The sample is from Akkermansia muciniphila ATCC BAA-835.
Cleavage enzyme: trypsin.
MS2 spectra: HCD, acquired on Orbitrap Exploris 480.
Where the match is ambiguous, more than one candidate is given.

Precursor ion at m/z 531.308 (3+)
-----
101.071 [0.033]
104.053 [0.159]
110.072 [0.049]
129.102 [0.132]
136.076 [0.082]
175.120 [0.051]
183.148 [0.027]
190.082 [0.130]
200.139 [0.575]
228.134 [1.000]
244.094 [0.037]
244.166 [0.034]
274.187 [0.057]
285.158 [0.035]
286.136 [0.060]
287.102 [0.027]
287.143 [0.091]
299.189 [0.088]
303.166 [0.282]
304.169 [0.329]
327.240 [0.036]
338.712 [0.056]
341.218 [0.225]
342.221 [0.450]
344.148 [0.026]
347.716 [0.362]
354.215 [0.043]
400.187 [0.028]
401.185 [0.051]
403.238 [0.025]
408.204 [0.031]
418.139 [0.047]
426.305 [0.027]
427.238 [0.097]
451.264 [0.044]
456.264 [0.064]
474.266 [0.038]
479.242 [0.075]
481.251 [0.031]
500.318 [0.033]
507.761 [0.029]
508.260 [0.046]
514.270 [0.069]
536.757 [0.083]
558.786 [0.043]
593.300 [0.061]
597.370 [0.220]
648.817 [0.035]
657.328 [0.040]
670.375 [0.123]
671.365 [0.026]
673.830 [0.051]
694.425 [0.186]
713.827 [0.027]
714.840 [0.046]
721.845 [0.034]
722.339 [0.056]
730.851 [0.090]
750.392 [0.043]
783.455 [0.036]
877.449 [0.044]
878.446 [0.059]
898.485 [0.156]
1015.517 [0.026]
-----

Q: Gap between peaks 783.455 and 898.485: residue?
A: A gap of 115.030 fits aspartate (D), residue mass 115.027.

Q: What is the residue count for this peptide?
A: It contains 15 residues.

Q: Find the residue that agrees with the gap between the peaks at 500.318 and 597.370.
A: Here the gap is 97.052, a match for proline (P) with its residue mass of 97.053.

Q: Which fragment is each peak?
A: 244.166 = y2, 500.318 = y5, 597.370 = y6, 299.189 = y6^2, 694.425 = y7, 347.716 = y7^2, 327.240 = b3, 426.305 = b4, 670.375 = b6, 783.455 = b7, 898.485 = b8, 129.102 = y1-H2O

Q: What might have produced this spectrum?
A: KVVVEDLDPPAGKPK 99%

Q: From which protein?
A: Uncharacterized protein (Amuc_1485, B2UL34), residues 289 to 303.

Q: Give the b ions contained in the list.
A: b3, b4, b6, b7 and b8.

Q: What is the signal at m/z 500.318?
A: m/z 500.318, ion y5, the last 5 residues (AGKPK), charge 1+.